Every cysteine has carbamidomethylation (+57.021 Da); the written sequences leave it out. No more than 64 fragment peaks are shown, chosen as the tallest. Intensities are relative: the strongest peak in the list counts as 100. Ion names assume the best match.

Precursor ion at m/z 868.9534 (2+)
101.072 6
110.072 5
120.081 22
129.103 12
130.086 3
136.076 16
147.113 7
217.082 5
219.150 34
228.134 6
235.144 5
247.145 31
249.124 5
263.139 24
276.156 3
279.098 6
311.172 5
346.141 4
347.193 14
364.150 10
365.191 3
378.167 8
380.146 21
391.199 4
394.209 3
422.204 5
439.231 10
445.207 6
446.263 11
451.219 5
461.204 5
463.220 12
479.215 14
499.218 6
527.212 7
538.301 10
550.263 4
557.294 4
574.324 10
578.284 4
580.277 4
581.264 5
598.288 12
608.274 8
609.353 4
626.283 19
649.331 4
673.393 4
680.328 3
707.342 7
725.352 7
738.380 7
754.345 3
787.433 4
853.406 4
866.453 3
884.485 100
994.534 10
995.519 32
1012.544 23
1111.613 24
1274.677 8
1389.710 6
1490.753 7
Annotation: 884.49: y(8), 219.15: a(2), 995.52: y(9)-NH3, 247.15: b(2), 1111.61: y(10), 263.14: internal YV, 1012.54: y(9), 120.08: Imm-F, 380.15: internal TDY, 626.28: b(5), 136.08: Imm-Y, 479.22: internal TDYV, 347.19: y(3), 463.22: b(4), 129.10: y(1)-H2O, 598.29: a(5), 446.26: y(4), 574.32: y(5), 538.30: internal PNVQV, 364.15: internal FTD, 439.23: internal VQPN, 994.53: y(9)-H2O, 378.17: internal DYV, 608.27: b(5)-H2O, 1274.68: y(11), 1490.75: y(13), 725.35: b(6), 147.11: y(1), 527.21: internal FTDY, 707.34: b(6)-H2O, 228.13: internal VQ, 445.21: b(4)-H2O, 1389.71: y(12), 101.07: Imm-Q, 279.10: internal DY, 217.08: internal TD, 249.12: internal FT, 311.17: internal PNV, 235.14: internal YV-CO, 391.20: internal YVQ, 673.39: y(6), 346.14: internal FTD-H2O, 787.43: y(7), 853.41: b(7), 557.29: y(5)-NH3, 276.16: y(2), 130.09: y(1)-NH3
ID: VFTDYVQPNVQVAEK (99%)
Formula: C79H121N19O25
Precursor mass error: +8.1 ppm
Share of listed intensity explained: 89%
Precursor neutral mass: 1735.892 Da
Order taken from the database: V1-F2

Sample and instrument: Cleavage enzyme: trypsin. MS2 spectra: HCD, acquired on Q Exactive.